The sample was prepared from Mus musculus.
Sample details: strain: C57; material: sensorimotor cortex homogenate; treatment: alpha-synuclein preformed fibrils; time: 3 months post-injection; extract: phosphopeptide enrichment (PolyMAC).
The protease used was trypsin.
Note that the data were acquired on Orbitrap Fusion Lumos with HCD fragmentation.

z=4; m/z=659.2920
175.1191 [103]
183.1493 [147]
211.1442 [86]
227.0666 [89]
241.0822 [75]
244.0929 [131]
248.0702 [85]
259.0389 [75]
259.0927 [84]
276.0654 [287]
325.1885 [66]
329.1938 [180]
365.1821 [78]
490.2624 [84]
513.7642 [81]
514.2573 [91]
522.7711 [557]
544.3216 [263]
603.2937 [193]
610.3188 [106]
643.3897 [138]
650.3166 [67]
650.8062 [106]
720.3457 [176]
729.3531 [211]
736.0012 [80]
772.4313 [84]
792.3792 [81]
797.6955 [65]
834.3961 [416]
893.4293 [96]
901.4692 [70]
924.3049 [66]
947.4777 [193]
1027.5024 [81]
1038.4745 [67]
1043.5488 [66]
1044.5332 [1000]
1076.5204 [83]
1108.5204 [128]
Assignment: DQGEEEESSRQEAEEEEVSKPGR
P(correct): 90%
Modified residues: none; Chemical formula: C103H164N32O49; Explained intensity: 19%; Protein match: ATP-binding cassette sub-family A member 7 (Abca7, Q91V24); Location: 2117-2139; Residues the ladder does not order: D1-Q2, G3-E5, E6-E15, S19-K20, P21-G22
Explained peaks: y1 = 175.1191, b2-NH3 = 227.0666, b2 = 244.0929, y3 = 329.1938, y5 = 544.3216, y6 = 643.3897, y7 = 772.4313, y21^3 = 797.6955, y8 = 901.4692, y18^2 = 1038.4745